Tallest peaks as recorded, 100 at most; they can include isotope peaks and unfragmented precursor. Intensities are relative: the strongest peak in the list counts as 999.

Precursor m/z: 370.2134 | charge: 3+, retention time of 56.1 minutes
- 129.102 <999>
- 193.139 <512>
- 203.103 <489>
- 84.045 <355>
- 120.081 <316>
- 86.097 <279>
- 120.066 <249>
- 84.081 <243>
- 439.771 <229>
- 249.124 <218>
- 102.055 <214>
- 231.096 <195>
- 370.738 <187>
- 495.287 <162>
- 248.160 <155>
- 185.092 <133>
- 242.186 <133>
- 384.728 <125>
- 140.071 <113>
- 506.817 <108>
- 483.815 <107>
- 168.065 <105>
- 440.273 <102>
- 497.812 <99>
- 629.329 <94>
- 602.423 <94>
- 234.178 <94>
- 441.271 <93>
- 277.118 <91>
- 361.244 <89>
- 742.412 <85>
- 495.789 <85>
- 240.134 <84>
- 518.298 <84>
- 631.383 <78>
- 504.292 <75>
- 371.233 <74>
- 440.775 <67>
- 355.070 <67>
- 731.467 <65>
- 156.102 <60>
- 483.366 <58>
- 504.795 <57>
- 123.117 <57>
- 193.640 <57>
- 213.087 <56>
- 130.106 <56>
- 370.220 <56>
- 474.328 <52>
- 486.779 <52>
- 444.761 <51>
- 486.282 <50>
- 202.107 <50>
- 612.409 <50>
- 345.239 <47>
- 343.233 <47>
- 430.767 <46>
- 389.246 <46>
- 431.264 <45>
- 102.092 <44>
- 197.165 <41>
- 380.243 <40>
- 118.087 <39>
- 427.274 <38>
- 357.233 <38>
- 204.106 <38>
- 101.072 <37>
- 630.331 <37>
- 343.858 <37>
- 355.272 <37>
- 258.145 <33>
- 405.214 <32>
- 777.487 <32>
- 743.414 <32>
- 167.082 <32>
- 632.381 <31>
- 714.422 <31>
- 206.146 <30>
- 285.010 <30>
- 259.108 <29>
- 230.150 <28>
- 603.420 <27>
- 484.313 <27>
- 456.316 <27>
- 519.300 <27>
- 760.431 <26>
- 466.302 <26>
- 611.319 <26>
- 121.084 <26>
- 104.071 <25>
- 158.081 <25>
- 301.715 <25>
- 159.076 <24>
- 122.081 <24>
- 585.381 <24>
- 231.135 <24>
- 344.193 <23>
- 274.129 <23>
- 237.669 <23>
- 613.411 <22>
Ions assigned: 120.066 y1 +T, 248.160 y2 +K, 361.244 y3 +L, 474.328 y4 +I, 237.669 y4^2, 602.423 y5 +K, 301.715 y5^2, 731.467 y6 +E, 439.771 y7^2 +F, 504.292 y8^2 +E, 231.096 b2 +TE, 495.287 b8^2, 102.055 y1-H2O, 230.150 y2-H2O, 231.135 y2-NH3, 343.233 y3-H2O, 456.316 y4-H2O, 357.233 y6-H2O^2, 430.767 y7-H2O^2, 213.087 b2-H2O, 486.282 b8-H2O^2, 203.103 a2, 355.272 internal KIL, 405.214 internal FEK, 483.366 internal KILK, 484.313 internal EKIL, 518.298 internal FEKI, 84.045 Imm-E-H2O, 84.081 Imm-K-NH3, 86.097 Imm-L/I, 120.081 Imm-F, 121.084 Imm-F isotope, 204.106 a2 isotope, 431.264 y7-H2O^2 isotope, 440.273 y7^2 isotope, 440.775 y7^2 2nd isotope, 486.779 b8-H2O^2 isotope, 495.789 b8^2 isotope, 504.795 y8^2 isotope, 519.300 internal FEKI isotope
Candidate sequences:
#1 TEFEKILKT, 99%
PTMs: none; Elemental formula: C51H85N11O16; Intensity explained: 46%; Cleavages seen: 8 of 8; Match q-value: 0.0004; Protein match: COP9 signalosome complex subunit 2 (COPS2, P61201); Residues: 324-332; Protein's organism: Homo sapiens; Measured neutral mass: 1107.618 Da

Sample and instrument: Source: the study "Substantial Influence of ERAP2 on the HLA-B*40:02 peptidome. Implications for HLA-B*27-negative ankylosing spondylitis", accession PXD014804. The biological source of the sample is Homo sapiens. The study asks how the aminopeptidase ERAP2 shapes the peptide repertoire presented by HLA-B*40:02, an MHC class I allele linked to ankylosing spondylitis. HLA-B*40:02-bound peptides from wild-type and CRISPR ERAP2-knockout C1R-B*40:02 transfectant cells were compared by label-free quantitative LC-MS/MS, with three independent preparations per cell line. HLA class I peptides immunopurified from 1x10^9 cells with W6/32 antibody, eluted with 1% TFA, 5 kDa filtered; Reprosil C18-Aqua capillary column, 180 min 7-40% acetonitrile gradient, Q Exactive Plus data-dependent MS/MS. The peptides went into the measurement without being digested by a protease. Fragmentation used: HCD.